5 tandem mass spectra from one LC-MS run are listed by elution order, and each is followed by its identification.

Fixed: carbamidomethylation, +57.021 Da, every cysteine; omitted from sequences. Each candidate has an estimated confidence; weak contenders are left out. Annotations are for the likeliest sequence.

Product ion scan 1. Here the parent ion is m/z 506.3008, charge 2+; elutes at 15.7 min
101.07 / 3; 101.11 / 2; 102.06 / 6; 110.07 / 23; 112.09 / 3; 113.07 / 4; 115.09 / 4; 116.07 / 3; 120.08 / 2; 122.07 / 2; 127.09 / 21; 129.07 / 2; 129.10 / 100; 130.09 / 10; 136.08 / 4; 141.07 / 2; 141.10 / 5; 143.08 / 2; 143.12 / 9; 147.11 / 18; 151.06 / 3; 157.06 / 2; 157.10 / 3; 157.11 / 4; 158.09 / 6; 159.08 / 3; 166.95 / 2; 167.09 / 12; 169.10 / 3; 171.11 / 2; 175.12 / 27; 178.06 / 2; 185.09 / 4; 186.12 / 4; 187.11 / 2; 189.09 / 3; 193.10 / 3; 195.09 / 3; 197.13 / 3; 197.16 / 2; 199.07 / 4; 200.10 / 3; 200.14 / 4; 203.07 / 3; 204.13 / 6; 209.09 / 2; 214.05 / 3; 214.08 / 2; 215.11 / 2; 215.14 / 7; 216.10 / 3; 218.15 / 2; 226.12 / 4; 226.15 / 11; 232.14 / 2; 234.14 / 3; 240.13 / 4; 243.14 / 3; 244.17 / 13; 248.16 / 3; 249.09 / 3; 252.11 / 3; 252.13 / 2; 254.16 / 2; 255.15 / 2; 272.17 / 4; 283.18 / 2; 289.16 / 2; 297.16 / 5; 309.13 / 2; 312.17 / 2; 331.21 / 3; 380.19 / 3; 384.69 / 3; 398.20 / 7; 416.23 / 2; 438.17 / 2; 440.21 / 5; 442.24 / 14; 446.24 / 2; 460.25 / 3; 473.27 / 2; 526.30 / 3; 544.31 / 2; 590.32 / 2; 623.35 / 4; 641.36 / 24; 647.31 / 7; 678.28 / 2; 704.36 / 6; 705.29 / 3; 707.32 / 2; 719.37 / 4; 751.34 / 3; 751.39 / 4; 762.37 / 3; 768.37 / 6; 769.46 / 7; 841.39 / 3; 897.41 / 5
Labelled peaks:
- y1, 147.11
- y2, 244.17
- y5, 473.27
- y6, 544.31
- y7, 641.36
- y8, 769.46
- b2, 243.14
- y1-18, 129.10
- y1-17, 130.09
- y2-18, 226.15
- y6-18, 526.30
- y7-18, 623.35
- b2-17, 226.12
- K immonium, 101.11
Best candidate: (carb)-AKKPAGATPK (very strong)
Modifications: carbamylation on the N-terminus
Explained intensity: 36%

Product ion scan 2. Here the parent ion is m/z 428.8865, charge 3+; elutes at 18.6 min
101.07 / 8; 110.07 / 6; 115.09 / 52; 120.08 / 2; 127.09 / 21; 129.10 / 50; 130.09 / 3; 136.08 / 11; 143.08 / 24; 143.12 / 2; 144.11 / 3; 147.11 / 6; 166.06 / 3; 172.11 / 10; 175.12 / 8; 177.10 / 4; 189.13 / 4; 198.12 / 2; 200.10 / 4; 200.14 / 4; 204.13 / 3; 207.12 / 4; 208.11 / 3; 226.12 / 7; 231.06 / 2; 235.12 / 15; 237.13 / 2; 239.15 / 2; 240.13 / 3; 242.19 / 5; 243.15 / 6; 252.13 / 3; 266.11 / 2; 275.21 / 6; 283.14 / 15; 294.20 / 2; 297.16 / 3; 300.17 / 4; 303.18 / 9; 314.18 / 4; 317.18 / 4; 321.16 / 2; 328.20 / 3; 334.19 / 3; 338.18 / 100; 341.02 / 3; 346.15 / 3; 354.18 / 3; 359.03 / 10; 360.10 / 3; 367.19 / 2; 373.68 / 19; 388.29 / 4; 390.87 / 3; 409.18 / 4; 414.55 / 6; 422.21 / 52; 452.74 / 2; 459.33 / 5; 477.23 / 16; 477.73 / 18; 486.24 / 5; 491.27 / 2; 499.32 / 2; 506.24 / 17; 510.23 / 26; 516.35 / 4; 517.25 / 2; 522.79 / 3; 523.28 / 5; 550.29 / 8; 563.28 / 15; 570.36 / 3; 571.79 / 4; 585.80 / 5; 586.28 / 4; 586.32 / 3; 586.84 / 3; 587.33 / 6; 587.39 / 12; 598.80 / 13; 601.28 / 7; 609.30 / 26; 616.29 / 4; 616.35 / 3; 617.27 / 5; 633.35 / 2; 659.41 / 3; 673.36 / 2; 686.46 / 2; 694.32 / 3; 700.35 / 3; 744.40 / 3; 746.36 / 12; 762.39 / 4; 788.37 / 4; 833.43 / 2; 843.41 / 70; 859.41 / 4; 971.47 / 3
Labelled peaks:
- y1, 175.12
- y2, 338.18
- y4, 510.23
- y5, 609.30
- y6, 746.36
- y6(2+), 373.68
- y7, 843.41
- y7(2+), 422.21
- y8, 971.47
- y8(2+), 486.24
- y9(2+), 550.29
- y9(3+), 367.19
- y10(2+), 585.80
- y10(3+), 390.87
- b3, 314.18
- y2-17, 321.16
- y8-18(2+), 477.23
- y8-17(2+), 477.73
- b3-17, 297.16
- int. QP-28, 198.12
- int. AK, 200.14
- int. PH-28, 207.12
- int. QP, 226.12
- int. PH, 235.12
- int. HV, 237.13
- int. AKQ, 328.20
- int. PHV, 334.19
- int. HVGD, 409.18
- int. KQPH, 491.27
- int. PHVGD, 506.24
- Q immonium, 101.07
- H immonium, 110.07
- Y immonium, 136.08
Best candidate: (carb)-AAKQPHVGDYR (very strong)
Modifications: carbamylation on the N-terminus
Explained intensity: 53%

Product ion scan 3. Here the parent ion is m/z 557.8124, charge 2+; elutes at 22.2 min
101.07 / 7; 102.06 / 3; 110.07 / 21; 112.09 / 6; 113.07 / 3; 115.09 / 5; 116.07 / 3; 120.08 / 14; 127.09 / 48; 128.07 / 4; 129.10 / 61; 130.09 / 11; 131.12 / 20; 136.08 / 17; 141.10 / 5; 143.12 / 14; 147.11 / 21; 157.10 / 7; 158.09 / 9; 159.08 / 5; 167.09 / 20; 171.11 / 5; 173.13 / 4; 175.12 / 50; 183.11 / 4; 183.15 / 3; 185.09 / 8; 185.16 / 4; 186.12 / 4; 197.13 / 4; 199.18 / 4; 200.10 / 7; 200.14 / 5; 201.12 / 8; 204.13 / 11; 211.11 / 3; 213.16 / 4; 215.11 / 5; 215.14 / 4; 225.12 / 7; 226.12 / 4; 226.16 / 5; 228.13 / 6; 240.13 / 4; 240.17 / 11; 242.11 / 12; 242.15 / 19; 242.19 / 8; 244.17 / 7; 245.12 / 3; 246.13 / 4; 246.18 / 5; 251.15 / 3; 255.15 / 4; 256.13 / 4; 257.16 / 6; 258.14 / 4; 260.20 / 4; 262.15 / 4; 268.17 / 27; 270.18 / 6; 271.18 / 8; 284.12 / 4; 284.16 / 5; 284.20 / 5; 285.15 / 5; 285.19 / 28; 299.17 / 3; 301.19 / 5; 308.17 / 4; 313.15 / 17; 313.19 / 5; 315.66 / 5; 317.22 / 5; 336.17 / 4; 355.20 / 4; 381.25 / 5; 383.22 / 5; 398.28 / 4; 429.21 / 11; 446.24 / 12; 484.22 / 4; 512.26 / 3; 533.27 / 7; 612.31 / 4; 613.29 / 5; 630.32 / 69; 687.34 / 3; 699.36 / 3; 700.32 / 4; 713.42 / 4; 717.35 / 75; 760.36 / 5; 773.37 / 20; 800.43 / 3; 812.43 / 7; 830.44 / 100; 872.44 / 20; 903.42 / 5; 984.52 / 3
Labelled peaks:
- y1, 175.12
- y2, 262.15
- y4, 446.24
- y5, 533.27
- y6, 630.32
- y6(2+), 315.66
- y7, 717.35
- y8, 830.44
- b1, 157.10
- b2, 285.19
- b3, 398.28
- y1-17, 158.09
- y2-17, 245.12
- y4-17, 429.21
- y6-18, 612.31
- y6-17, 613.29
- y7-17, 700.32
- y8-18, 812.43
- b2-17, 268.17
- b3-17, 381.25
- a1, 129.10
- int. LS-28, 173.13
- int. LS-18, 183.11
- int. SP, 185.09
- int. LS, 201.12
- int. KL, 242.19
- R-17 immonium, 112.09
Best candidate: (carb)-LKLSPSPSSR (very strong)
Modifications: carbamylation on the N-terminus
Explained intensity: 49%

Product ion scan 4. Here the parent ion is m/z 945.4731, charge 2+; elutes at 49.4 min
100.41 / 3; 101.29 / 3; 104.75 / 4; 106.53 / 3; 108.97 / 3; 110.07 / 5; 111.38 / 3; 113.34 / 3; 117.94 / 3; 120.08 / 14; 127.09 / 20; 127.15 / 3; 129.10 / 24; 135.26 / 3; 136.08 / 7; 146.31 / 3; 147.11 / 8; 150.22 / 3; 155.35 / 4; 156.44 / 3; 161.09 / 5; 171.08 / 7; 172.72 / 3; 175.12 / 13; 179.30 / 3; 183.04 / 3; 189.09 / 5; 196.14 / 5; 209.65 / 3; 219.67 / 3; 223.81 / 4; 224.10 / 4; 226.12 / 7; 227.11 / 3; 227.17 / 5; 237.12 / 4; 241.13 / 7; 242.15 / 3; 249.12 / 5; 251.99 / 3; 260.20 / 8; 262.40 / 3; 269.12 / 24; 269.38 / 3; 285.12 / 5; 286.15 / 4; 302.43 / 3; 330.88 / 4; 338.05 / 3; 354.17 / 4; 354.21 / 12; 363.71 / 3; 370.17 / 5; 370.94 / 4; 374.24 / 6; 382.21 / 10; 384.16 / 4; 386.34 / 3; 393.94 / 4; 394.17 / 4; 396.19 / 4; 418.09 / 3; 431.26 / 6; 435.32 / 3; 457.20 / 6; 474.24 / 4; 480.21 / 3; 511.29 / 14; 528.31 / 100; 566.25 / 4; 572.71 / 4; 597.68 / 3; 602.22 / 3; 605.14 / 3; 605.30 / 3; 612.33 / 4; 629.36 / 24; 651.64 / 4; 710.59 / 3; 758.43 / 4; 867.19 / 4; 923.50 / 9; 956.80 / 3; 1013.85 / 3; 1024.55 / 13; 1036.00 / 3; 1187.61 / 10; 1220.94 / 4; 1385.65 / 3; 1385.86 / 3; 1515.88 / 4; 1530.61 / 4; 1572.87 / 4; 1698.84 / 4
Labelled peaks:
- y1, 147.11
- y2, 260.20
- y3, 374.24
- y4, 431.26
- y5, 528.31
- y6, 629.36
- y8, 923.50
- y9, 1024.55
- y10, 1187.61
- b2, 189.09
- y1-18, 129.10
- y5-17, 511.29
- y6-17, 612.33
- y7-18, 758.43
- b2-18, 171.08
- b3-18, 285.12
- b4-17, 457.20
- a2, 161.09
- int. TF, 249.12
- int. PGN, 269.12
- int. NK(carb), 286.15
- int. TPGN, 370.17
- int. PGNL, 382.21
- int. TFF, 396.19
- F immonium, 120.08
- Y immonium, 136.08
Best candidate: STNK(carb)GTAYTFFTPGNLK (strong); alternatively (carb)-STNKGTAYTFFTPGNLK (very weak)
Modifications: carbamylation on K4
Explained intensity: 54%

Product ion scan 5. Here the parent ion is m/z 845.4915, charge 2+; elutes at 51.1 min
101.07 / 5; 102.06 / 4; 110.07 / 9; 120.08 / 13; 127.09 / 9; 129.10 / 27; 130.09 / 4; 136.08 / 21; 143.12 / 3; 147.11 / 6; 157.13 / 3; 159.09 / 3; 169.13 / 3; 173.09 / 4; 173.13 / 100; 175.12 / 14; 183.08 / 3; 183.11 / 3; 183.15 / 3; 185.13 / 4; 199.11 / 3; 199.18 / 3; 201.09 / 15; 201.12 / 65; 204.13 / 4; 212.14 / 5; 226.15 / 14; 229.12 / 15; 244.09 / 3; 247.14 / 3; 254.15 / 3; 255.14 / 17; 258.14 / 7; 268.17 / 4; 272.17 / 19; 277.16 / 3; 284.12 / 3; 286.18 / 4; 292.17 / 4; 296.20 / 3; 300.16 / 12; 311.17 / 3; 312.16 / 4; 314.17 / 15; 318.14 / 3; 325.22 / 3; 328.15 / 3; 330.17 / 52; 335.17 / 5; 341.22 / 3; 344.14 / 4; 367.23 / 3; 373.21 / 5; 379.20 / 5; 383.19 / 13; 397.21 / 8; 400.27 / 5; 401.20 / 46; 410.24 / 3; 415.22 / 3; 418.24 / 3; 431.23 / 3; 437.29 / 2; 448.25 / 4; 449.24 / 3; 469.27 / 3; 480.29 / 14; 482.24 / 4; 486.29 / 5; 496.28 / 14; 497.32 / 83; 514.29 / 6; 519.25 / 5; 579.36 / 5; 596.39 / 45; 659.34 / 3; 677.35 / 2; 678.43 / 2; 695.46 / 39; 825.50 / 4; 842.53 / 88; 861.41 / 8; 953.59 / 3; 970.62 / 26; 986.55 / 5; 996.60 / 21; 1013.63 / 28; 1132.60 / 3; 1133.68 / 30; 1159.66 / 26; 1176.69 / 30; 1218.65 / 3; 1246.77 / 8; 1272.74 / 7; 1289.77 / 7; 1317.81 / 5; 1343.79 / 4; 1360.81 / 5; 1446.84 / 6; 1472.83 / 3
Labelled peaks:
- y1, 175.12
- y2, 272.17
- y3, 400.27
- y4, 497.32
- y5, 596.39
- y6, 695.46
- y7, 842.53
- y8, 1013.63
- y9, 1176.69
- y10, 1289.77
- y11, 1360.81
- b2, 201.12
- b3, 330.17
- b4, 401.20
- b5, 514.29
- b6, 677.35
- y2-17, 255.14
- y4-17, 480.29
- y5-17, 579.36
- y6-17, 678.43
- y7-17, 825.50
- y8-17, 996.60
- y9-17, 1159.66
- y10-17, 1272.74
- y11-17, 1343.79
- y12-17, 1472.83
- b2-18, 183.11
- b3-18, 312.16
- b4-18, 383.19
- b5-18, 496.28
- b6-18, 659.34
- a2, 173.13
- a4, 373.21
- a5, 486.29
- int. AL-28, 157.13
- int. EA-28, 173.09
- int. EA-18, 183.08
- int. AL, 185.13
- int. EA, 201.09
- int. PK, 226.15
- int. VE, 229.12
- int. FV, 247.14
- int. LY, 277.16
- int. VVP, 296.20
- int. VEA, 300.16
- int. EAL, 314.17
- int. VPK, 325.22
- int. YK(carb), 335.17
- int. K(carb)FV, 418.24
- int. LYK(carb), 448.25
- int. YK(carb)F, 482.24
- E immonium, 102.06
- F immonium, 120.08
- Y immonium, 136.08
Best candidate: TVEALYK(carb)FVVPKPR (very strong)
Modifications: carbamylation on K7
Explained intensity: 78%

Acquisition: The sample comes from Homo sapiens. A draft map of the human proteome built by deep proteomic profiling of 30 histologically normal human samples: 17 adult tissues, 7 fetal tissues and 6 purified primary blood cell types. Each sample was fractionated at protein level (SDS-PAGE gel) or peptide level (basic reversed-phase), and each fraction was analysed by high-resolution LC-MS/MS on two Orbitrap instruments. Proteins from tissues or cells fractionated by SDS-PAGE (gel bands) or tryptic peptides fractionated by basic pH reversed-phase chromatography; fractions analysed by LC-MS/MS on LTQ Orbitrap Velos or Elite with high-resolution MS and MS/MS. Sample conditions: clinical group: histologically normal; time: adult; material: CD4+ T cells; extract: SDS-PAGE gel protein fractionation; method: gel fractionation, LTQ Orbitrap Velos; fraction: 17. Digestion of the proteins employed trypsin. MS/MS fragmentation: HCD.